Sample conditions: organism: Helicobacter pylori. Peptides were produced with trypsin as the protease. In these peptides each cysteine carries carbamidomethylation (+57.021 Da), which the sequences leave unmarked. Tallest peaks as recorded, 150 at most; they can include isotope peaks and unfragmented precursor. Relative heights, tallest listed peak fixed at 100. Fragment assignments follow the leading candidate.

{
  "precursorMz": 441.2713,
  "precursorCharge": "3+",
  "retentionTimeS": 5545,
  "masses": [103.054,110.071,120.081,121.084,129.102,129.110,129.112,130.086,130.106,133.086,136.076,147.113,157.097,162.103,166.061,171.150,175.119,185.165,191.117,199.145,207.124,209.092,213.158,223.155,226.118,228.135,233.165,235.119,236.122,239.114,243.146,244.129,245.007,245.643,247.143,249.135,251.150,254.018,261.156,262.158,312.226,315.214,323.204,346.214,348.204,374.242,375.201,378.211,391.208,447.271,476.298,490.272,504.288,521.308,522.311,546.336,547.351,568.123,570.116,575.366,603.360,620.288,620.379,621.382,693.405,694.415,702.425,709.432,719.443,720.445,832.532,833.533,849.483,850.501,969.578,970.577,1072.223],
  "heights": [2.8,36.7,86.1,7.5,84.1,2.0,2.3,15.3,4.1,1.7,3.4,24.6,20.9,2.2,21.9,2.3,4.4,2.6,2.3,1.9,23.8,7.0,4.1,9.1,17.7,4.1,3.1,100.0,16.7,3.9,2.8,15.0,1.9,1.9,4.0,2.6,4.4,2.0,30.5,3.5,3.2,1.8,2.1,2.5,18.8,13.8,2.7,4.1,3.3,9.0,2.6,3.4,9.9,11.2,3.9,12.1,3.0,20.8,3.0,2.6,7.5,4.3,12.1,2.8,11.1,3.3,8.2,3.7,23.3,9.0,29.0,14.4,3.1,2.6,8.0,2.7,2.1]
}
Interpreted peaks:
235.119,PH internal
120.081,imm. F
129.102,a2
110.071,imm. H
261.156,y2
832.532,y7
147.113,y1
207.124,PH-CO internal
719.443,y6
157.097,b2
348.204,PHI internal
236.122,PH internal iso1
130.086,y1-NH3
244.129,y2-NH3
833.533,y7 iso1
374.242,y3
620.379,y5
546.336,PHIVV internal
521.308,y4
693.405,PHIVVF internal
504.288,y4-NH3
223.155,HI-CO internal
447.271,VPHI internal
720.445,y6 iso1
702.425,b7
969.578,y8
121.084,imm. F iso1
603.360,b6
251.150,HI internal
213.158,IV internal
228.135,LN internal
247.143,VF internal
522.311,y4 iso1
262.158,y2 iso1
490.272,b5
391.208,GVPH internal
312.226,IVV internal
621.382,y5 iso1
243.146,y2-H2O
375.201,FLN internal
970.577,y8 iso1
575.366,a6
185.165,IV-CO internal
346.214,VVF internal
171.150,VV-CO internal
199.145,VV internal
245.643,b5++
Top hit: VGVPHIVVFLNK
Assignment confidence: 0.99
Mods: none | Mass error: +0.2 ppm | Bond coverage: 9 of 11 | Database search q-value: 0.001 | From protein: Elongation factor Tu (tuf, P56003) | Location: 126-137 | Measured neutral mass: 1320.792 Da | Peptide ends: one end was not made by the enzyme